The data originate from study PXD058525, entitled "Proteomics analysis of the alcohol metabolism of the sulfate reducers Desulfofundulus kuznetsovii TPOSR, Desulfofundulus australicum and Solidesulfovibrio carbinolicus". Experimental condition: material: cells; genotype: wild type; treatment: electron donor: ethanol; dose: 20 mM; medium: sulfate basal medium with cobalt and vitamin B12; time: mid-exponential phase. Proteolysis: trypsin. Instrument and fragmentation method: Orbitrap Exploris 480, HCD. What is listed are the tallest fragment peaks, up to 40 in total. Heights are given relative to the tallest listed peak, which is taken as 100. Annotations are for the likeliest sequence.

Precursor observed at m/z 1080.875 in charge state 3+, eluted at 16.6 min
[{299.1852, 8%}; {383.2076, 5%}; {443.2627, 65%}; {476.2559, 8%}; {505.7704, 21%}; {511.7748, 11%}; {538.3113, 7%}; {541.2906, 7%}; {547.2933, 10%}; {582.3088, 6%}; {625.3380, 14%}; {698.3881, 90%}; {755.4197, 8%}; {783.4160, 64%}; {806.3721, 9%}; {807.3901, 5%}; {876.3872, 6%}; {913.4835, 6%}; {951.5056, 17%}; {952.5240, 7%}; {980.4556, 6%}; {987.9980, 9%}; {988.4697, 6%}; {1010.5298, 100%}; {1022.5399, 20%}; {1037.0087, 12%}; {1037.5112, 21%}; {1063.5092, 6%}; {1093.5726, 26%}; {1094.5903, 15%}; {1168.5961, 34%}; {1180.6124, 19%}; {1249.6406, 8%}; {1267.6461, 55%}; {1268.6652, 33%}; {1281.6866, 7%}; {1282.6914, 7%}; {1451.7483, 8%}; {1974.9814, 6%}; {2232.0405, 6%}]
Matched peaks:
  1010.5298 y11
  698.3881 y8
  443.2627 y5
  783.4160 b9
  1267.6461 b15
  1168.5961 y13
  1093.5726 b13
  505.7704 y11²⁺
  1037.5112 b23²⁺ isotope
  1022.5399 b12
  1180.6124 b14
  951.5056 b11
  625.3380 b7
  1037.0087 b23²⁺
  511.7748 b12²⁺
  547.2933 b13²⁺
  476.2559 b11²⁺
  1249.6406 b15-H2O
  755.4197 a9
  299.1852 b3
  1451.7483 b17
  541.2906 y12²⁺
  538.3113 b6
  1282.6914 y14 isotope
  1281.6866 y14
  980.4556 b22²⁺
  913.4835 y10
  383.2076 b9-H2O²⁺
Rank 1: RAAPAASSAPAAASSPSYSGSNLSAPSQPSAPAGAK - 90%
Modified residues: none
Elemental formula: C136H218N42O50
Theoretical neutral mass: 3239.5807 Da
Matched intensity: 85%
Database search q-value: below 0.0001
Measured neutral mass: 3239.603 Da